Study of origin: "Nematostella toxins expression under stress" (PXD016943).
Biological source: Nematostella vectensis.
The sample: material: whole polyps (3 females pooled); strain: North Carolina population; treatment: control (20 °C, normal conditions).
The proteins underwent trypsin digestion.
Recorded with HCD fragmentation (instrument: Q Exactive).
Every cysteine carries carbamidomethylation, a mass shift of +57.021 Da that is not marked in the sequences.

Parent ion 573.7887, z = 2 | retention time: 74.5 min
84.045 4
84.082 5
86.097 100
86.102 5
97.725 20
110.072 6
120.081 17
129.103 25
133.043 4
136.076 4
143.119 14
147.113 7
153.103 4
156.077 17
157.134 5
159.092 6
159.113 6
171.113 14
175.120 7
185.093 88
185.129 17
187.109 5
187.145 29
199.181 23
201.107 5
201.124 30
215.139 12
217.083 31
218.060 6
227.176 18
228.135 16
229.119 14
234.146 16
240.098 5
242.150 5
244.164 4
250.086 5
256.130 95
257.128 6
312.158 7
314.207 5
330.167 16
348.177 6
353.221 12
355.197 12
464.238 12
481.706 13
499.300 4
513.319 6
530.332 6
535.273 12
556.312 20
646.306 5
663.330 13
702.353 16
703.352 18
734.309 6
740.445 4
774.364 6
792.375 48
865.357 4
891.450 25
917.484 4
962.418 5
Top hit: (+42.01)-AAAVEQATESK
Conf.: almost certain, 99%
Next best: none found
Theoretical neutral mass: 1145.5564 Da
Backbone bonds with an ion: 8 of 10
Protein: Density-regulated protein (NEMVEDRAFT_v1g185620, A7S4N9)
Location: 2-12
Precursor neutral mass: 1145.563 Da
Assignments:
Imm-E-H2O	84.05
Imm-K-NH3	84.08
y1-H2O	129.10
y1	147.11
b2	185.09
a3	228.14
y2	234.15
internal-AAV	242.15
b3	256.13
b4	355.20
y4	464.24
y5	535.27
y6-NH3	646.31
y6	663.33
y7-H2O	774.36
y7	792.38
y8	891.45